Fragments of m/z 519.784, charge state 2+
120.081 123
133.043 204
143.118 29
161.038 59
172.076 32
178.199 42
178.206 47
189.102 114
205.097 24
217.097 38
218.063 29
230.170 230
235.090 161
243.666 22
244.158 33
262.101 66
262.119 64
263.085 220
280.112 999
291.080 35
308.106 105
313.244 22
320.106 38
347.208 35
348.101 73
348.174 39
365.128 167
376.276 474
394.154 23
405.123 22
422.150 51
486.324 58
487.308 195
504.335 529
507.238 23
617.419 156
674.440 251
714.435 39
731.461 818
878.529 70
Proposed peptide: C(+57.02)FGGLQK(+229.16)
Confidence: 99%
Formula: C43[13C]4H76N11[15N]O12S
Intensity explained: 80%
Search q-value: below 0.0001
Species: Mus musculus
Order taken from the database: none
Peak labels: 376.276 [y1] | 504.335 [y2] | 617.419 [y3] | 674.440 [y4] | 731.461 [y5] | 878.529 [y6] | 308.106 [b2] | 365.128 [b3] | 422.150 [b4] | 486.324 [y2-H2O] | 487.308 [y2-NH3] | 714.435 [y5-NH3] | 133.043 [a1] | 280.112 [a2] | 394.154 [a4] | 205.097 [FG internal] | 262.119 [FGG internal] | 120.081 [Imm-F] | 230.170 [tag ion]

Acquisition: Organism(s): Mus musculus. Sample details: run type: fraction series; material: liver; genotype: Hlcs floxed; time: 24 h fasted; tmt mix: eGFP-injected control and iCre-injected Hlcs liver knockout; fraction: 13. Peptides were produced with trypsin as the protease. Data were collected with HCD fragmentation on Orbitrap Fusion Lumos.